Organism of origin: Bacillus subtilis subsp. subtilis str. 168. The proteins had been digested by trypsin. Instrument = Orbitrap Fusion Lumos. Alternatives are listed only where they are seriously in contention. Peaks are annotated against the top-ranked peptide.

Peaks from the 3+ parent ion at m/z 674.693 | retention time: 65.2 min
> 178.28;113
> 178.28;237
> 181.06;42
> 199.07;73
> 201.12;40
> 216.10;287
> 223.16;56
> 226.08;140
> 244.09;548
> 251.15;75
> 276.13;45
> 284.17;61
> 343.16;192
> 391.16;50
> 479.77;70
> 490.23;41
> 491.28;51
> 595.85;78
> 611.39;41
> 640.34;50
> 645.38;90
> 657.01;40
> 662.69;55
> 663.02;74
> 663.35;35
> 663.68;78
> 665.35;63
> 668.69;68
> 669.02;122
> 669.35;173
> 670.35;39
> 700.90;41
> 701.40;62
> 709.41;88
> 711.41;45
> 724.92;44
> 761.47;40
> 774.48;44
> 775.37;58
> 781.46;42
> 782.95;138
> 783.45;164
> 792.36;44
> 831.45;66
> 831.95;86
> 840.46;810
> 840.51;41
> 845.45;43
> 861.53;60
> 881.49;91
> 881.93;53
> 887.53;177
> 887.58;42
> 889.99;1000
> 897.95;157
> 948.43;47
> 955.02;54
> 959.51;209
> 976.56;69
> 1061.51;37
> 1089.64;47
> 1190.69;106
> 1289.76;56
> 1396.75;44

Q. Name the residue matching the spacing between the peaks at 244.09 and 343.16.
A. The two peaks differ by 99.07; this matches valine (V), residue mass 99.07.

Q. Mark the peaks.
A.
mz,ion
201.12,internal VT
216.10,a2
223.16,internal HL-CO
226.08,b2-H2O
244.09,b2
251.15,internal HL
276.13,internal FQ
284.17,y2
343.16,b3
391.16,internal DFQ
490.23,internal VDFQ
595.85,y10(2+)
611.39,y5
645.38,y11(2+)
668.69,parent-H2O(3+)
669.02,parent-NH3(3+)
669.35,parent-NH3(3+) isotope
700.90,y12-NH3(2+)
701.40,y12-NH3(2+) isotope
709.41,y12(2+)
782.95,y13(2+)
783.45,y13(2+) isotope
831.45,y14-H2O(2+)
831.95,y14-NH3(2+)
840.46,y14(2+)
861.53,y7
881.49,y15-NH3(2+)
889.99,y15(2+)
976.56,y8
1089.64,y9
1190.69,y10
1289.76,y11

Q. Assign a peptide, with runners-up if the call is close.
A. NEVDFQVTIDHLTLLHK
Confidence: 99%